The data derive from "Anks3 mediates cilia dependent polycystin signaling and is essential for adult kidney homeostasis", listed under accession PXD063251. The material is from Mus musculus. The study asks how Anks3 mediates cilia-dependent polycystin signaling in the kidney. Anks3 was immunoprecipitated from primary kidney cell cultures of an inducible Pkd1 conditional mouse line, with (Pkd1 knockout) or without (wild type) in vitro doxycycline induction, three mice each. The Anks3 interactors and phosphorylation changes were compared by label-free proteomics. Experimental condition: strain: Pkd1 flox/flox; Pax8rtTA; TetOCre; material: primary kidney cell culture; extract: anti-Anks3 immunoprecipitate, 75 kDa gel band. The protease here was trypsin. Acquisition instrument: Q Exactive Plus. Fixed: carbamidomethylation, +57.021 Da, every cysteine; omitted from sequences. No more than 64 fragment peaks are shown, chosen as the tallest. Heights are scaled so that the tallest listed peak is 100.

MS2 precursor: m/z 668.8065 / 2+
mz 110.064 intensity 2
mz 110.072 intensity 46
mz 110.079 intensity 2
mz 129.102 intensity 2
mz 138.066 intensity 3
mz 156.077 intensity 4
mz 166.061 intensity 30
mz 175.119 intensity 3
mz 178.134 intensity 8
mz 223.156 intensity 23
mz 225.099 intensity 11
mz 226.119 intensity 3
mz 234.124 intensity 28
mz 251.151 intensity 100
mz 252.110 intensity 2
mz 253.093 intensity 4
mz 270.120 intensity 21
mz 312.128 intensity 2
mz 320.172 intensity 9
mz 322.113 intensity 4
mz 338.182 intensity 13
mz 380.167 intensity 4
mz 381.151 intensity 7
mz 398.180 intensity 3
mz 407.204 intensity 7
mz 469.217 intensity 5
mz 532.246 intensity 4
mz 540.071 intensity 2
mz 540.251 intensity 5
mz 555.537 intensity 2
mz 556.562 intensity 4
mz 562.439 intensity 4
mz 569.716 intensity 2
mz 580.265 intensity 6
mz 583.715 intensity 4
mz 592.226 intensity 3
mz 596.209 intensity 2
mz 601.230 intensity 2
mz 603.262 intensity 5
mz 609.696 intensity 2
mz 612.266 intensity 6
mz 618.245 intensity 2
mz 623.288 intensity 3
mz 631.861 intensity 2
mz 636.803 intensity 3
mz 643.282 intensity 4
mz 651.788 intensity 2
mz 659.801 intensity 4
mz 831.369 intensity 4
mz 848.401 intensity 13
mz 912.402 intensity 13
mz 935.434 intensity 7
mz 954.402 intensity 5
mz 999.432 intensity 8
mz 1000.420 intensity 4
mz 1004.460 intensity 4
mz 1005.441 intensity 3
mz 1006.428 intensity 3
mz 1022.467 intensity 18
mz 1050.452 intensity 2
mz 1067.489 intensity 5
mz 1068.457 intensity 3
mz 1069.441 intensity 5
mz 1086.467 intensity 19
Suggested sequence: LHSSPQM(+15.99)AAQHN
Estimated confidence: 0.98
Could also be: -
Formula: C54H85N19O19S
Theoretical neutral mass: 1335.5990 Da
Precursor mass error: -0.4 ppm
Share of listed intensity explained: 72%
Bonds covered: 8 of 11
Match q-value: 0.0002
Precursor neutral mass: 1335.598 Da
Cleavage: one end was not made by the enzyme
Order not fixed by the main ion series: P5-M7, H11-N12
Fragment ions: H immonium = 110.072; a2 = 223.156; int(HS) = 225.099; int(PQ) = 226.119; b2 = 251.151; y2-H2O = 252.110; y2-NH3 = 253.093; y2 = 270.120; int(HSS) = 312.128; b3-H2O = 320.172; b3 = 338.182; y3-H2O = 380.167; y3-NH3 = 381.151; y3 = 398.180; b4-H2O = 407.204; y4 = 469.217; y5 = 540.251; y11-CH4SO++ = 580.265; y11-H2O++ = 603.262; y11++ = 612.266; y6-CH4SO = 623.288; prec-H2O++ = 659.801; y8-CH4SO = 848.401; y8 = 912.402; y9-CH4SO = 935.434; y9 = 999.432; y10-CH4SO = 1022.467; b10-NH3 = 1050.452; b10 = 1067.489; y10-H2O = 1068.457; y10-NH3 = 1069.441; y10 = 1086.467